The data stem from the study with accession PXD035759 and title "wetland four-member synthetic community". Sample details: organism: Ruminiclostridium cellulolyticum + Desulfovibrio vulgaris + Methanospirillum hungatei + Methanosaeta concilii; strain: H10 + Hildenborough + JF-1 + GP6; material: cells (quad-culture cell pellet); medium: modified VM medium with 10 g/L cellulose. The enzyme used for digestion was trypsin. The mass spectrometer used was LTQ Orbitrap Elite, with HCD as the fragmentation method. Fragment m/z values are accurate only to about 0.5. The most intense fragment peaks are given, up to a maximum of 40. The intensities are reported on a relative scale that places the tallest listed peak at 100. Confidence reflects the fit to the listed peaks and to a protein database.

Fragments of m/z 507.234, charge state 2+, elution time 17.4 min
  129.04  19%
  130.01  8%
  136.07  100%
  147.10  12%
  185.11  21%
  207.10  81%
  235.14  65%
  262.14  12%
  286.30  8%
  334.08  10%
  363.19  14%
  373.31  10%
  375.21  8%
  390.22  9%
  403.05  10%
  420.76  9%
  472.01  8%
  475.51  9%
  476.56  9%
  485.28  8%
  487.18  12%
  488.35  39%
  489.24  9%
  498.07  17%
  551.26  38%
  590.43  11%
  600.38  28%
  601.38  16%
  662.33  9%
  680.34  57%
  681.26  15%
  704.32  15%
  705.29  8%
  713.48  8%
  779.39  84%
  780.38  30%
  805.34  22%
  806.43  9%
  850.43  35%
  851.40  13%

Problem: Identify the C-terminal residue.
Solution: K, that is, lysine.

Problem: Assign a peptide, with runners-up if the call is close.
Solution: YAVEGMTDK, probability 0.99

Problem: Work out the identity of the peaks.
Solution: 147.10 [y1], 262.14 [y2], 363.19 [y3], 551.26 [y5], 680.34 [y6], 779.39 [y7], 390.22 [y7^2], 850.43 [y8], 235.14 [b2], 334.08 [b3], 129.04 [y1-H2O], 662.33 [y6-H2O], 207.10 [a2], 681.26 [y6 iso1], 780.38 [y7 iso1], 851.40 [y8 iso1]

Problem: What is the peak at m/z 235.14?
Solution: m/z 235.14 corresponds to b2, i.e. the first 2 residues (YA), charge 1+.

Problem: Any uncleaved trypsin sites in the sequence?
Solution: No missed sites.